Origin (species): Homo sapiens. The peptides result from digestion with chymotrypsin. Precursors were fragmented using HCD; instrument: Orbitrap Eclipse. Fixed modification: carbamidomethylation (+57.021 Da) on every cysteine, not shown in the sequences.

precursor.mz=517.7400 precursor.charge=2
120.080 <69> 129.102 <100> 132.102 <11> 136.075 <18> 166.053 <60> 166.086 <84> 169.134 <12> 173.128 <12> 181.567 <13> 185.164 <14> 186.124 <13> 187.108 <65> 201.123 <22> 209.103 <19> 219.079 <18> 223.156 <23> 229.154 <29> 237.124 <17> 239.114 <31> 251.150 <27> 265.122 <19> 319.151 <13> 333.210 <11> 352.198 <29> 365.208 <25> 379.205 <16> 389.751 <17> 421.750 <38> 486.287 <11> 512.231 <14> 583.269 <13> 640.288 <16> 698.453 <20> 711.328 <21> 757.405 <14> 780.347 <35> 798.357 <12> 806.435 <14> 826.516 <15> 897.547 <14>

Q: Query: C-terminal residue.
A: The residue is phenylalanine (F).

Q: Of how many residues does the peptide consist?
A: The peptide is 10 residues long.

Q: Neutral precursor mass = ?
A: The m/z less the proton mass (1.00728), all multiplied by 2, is 1033.465 Da.

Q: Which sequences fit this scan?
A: THICAGASAF
Conf.: 99%

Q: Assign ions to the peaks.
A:
| m/z | ion |
|---|---|
| 166.09 | y1+ |
| 237.12 | y2+ |
| 239.11 | b2+ |
| 352.20 | b3+ |
| 512.23 | b4+ |
| 583.27 | b5+ |
| 640.29 | b6+ |
| 711.33 | b7+ |
| 798.36 | b8+ |
| 780.35 | b8-H2O+ |
| 120.08 | imm(F) |

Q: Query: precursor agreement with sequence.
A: That is an error of +0.3 ppm, since the calculated m/z is 517.7398.

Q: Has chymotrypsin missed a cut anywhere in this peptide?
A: No missed sites.

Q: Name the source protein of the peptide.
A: Electron transfer flavoprotein subunit alpha, mitochondrial (ETFA, P13804), residues 106 to 115.

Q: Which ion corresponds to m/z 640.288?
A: The peak at m/z 640.288 is the ion b6+, which here means the first 6 residues (THICAG), charge 1+.